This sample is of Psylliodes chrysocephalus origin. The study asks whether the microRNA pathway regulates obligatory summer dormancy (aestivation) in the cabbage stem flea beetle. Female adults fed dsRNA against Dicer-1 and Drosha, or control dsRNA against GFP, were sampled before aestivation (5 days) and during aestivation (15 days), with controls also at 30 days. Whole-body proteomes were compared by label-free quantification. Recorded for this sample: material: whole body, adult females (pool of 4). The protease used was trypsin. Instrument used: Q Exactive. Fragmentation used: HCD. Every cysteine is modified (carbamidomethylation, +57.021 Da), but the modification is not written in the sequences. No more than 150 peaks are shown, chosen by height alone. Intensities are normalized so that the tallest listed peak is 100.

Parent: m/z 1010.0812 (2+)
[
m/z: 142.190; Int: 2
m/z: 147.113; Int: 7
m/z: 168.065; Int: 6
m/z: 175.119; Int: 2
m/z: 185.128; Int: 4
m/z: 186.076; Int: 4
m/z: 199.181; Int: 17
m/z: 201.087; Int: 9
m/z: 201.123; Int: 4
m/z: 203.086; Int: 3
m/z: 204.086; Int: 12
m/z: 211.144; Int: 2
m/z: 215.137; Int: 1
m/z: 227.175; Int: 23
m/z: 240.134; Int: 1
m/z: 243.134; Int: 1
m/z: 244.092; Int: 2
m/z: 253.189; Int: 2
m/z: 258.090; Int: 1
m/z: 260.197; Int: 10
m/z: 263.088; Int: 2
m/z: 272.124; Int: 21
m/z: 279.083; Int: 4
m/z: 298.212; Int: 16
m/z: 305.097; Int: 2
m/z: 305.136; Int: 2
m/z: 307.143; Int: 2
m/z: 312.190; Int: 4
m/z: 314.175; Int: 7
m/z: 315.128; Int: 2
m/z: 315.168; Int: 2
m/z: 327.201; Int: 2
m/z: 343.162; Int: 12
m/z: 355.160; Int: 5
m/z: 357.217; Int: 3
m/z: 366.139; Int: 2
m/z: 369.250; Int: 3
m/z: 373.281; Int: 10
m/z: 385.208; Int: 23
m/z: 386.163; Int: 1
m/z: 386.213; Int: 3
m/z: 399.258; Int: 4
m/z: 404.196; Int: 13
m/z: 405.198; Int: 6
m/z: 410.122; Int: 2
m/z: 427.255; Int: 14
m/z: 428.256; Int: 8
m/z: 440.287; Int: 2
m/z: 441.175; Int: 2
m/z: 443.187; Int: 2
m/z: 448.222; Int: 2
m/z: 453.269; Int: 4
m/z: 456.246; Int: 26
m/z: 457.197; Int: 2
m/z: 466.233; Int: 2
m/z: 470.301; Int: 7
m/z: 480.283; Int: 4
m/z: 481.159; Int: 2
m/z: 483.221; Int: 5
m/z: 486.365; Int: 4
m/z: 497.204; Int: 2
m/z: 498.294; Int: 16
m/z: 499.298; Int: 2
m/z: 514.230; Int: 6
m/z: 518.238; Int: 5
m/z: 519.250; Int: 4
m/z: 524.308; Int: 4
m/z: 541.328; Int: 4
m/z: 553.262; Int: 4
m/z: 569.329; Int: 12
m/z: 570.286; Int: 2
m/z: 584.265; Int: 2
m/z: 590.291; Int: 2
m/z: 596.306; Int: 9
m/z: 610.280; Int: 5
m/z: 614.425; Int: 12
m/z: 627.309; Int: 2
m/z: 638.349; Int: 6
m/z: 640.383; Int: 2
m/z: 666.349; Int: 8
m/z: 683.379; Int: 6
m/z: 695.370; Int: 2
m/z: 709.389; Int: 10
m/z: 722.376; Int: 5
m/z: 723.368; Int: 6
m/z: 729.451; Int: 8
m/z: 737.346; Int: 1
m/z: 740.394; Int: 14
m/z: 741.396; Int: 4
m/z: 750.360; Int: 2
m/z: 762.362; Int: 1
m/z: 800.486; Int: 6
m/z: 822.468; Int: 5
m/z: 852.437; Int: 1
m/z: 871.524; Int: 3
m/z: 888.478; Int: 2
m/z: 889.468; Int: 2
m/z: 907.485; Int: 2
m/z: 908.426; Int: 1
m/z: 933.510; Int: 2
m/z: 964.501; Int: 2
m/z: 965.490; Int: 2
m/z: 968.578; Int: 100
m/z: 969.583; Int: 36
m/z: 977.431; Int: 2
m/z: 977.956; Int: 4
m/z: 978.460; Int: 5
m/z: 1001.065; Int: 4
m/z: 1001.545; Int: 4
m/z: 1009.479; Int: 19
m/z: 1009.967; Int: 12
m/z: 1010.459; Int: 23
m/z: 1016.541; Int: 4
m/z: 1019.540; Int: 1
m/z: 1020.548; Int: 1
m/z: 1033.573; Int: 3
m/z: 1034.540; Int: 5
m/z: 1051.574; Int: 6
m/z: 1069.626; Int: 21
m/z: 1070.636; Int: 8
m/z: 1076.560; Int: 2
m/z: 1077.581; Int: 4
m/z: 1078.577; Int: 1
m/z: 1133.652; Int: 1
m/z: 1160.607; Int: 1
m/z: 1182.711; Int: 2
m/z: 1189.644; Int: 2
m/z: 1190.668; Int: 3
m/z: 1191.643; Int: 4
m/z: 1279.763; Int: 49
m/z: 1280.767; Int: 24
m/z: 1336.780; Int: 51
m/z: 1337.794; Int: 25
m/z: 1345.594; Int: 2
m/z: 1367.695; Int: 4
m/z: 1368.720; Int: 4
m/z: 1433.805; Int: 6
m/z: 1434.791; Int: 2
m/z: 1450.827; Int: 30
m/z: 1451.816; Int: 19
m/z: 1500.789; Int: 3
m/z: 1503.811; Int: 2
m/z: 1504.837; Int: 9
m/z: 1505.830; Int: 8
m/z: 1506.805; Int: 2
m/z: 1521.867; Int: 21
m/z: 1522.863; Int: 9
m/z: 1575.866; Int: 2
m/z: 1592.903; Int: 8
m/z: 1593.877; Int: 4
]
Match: IIAEAANGPLTPAADQILLK - 99%
PTMs: none
Backbone bonds with an ion: 18 of 19
Source protein: glutamate dehydrogenase [NAD(P)(+)] (PSYICH_LOCUS13718, A0A9P0D849)
Observed mass: 2018.148 Da
Assigned peaks: 147.113 y1 | 260.197 y2 | 373.281 y3 | 486.365 y4 | 614.425 y5 | 729.451 y6 | 800.486 y7 | 871.524 y8 | 968.578 y9 | 1069.626 y10 | 1182.711 y11 | 1279.763 y12 | 640.383 y12^2+ | 1336.780 y13 | 1450.827 y14 | 1521.867 y15 | 1592.903 y16 | 227.175 b2 | 298.212 b3 | 427.255 b4 | 498.294 b5 | 569.329 b6 | 683.379 b7 | 740.394 b8 | 1051.574 b11 | 1433.805 y14-NH3 | 1504.837 y15-NH3 | 1575.866 y16-NH3 | 888.478 y18-NH3^2+ | 480.283 b5-H2O | 666.349 b7-NH3 | 722.376 b8-H2O | 723.368 b8-NH3 | 933.510 b10-NH3 | 1033.573 b11-H2O | 199.181 a2 | 399.258 a4 | 470.301 a5 | 1001.065 parent-H2O^2+ | 185.128 internal IA | 201.087 internal AE | 211.144 internal PL | 215.137 internal LT | 240.134 internal PAA | 244.092 internal DQ | 272.124 internal AEA | 312.190 internal PLT | 315.128 internal ADQ | 343.162 internal AEAA | 355.160 internal PAAD | 385.208 internal IAEA | 483.221 internal PAADQ | 596.306 internal PAADQI | 386.213 internal IAEA isotope | 428.256 b4 isotope | 499.298 b5 isotope | 741.396 b8 isotope | 969.583 y9 isotope | 1070.636 y10 isotope | 1280.767 y12 isotope | 1337.794 y13 isotope | 1505.830 y15-NH3 isotope | 1522.863 y15 isotope